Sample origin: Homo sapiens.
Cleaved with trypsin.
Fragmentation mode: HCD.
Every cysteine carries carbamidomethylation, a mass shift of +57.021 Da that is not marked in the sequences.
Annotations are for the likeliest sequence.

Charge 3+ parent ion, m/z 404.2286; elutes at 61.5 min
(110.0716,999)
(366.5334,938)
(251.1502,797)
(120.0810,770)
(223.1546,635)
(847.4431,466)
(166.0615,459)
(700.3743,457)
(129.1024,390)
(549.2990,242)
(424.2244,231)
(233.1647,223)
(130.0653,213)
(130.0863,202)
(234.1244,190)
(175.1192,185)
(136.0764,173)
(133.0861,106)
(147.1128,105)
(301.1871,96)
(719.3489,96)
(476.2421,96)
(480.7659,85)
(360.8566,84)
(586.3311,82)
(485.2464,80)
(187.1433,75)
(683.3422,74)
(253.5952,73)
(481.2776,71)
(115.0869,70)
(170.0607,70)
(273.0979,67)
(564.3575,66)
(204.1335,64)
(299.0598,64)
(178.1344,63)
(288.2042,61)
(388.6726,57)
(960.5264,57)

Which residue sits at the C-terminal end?
K, that is, lysine.

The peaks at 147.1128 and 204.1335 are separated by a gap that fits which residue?
That is a gap of 57.0207, so it matches glycine (G) (residue mass 57.0215).

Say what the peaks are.
  110.0716 immonium H
  120.0810 immonium F
  129.1024 y1-18
  130.0863 y1-17
  147.1128 y1
  204.1335 y2
  223.1546 a2
  251.1502 b2
  301.1871 y3
  366.5334 y9^3
  424.2244 y7^2
  480.7659 y8^2
  549.2990 y9^2
  586.3311 y5
  683.3422 y6-17
  700.3743 y6
  847.4431 y7
  960.5264 y8

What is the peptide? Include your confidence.
- IHIFNERPGK (0.99)